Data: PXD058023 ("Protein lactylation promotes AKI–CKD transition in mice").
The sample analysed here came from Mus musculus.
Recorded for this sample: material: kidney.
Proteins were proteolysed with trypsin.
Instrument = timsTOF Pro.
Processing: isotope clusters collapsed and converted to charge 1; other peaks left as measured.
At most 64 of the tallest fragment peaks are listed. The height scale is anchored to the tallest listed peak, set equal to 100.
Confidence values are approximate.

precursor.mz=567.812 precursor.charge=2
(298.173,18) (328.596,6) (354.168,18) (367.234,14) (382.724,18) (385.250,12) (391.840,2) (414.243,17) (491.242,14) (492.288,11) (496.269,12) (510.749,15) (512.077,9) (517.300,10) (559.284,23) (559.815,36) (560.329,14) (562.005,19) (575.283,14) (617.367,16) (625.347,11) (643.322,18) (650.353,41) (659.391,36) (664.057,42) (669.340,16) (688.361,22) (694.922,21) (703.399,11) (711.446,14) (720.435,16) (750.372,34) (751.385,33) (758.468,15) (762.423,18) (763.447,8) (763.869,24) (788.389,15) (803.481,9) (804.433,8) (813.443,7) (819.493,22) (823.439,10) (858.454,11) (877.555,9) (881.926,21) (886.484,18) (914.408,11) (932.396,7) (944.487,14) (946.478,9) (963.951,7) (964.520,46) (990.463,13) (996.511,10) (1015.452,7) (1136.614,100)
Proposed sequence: GLK[hydroxyisobutyryl]EEGLFR
Probability: 0.35
Not ruled out: other (confidence 0.65)
Neutral mass: 1133.609 Da
Fragment matches:
(298.173,18)[unassigned] (328.596,6)[unassigned] (354.168,18)[unassigned] (367.234,14)[b_3-H2O] (382.724,18)[unassigned] (385.250,12)[b_3] (391.840,2)[unassigned] (414.243,17)[unassigned] (491.242,14)[unassigned] (492.288,11)[y_4] (496.269,12)[b_4-H2O] (510.749,15)[unassigned] (512.077,9)[unassigned] (517.300,10)[unassigned] (559.284,23)[unassigned] (559.815,36)[unassigned] (560.329,14)[unassigned] (562.005,19)[unassigned] (575.283,14)[unassigned] (617.367,16)[unassigned] (625.347,11)[unassigned] (643.322,18)[b_5] (650.353,41)[unassigned] (659.391,36)[unassigned] (664.057,42)[unassigned] (669.340,16)[unassigned] (688.361,22)[unassigned] (694.922,21)[unassigned] (703.399,11)[unassigned] (711.446,14)[unassigned] (720.435,16)[unassigned] (750.372,34)[y_6] (751.385,33)[unassigned] (758.468,15)[unassigned] (762.423,18)[unassigned] (763.447,8)[unassigned] (763.869,24)[unassigned] (788.389,15)[unassigned] (803.481,9)[unassigned] (804.433,8)[unassigned] (813.443,7)[b_7] (819.493,22)[unassigned] (823.439,10)[unassigned] (858.454,11)[unassigned] (877.555,9)[unassigned] (881.926,21)[unassigned] (886.484,18)[unassigned] (914.408,11)[unassigned] (932.396,7)[unassigned] (944.487,14)[unassigned] (946.478,9)[unassigned] (963.951,7)[unassigned] (964.520,46)[y_7] (990.463,13)[unassigned] (996.511,10)[unassigned] (1015.452,7)[unassigned] (1136.614,100)[unassigned]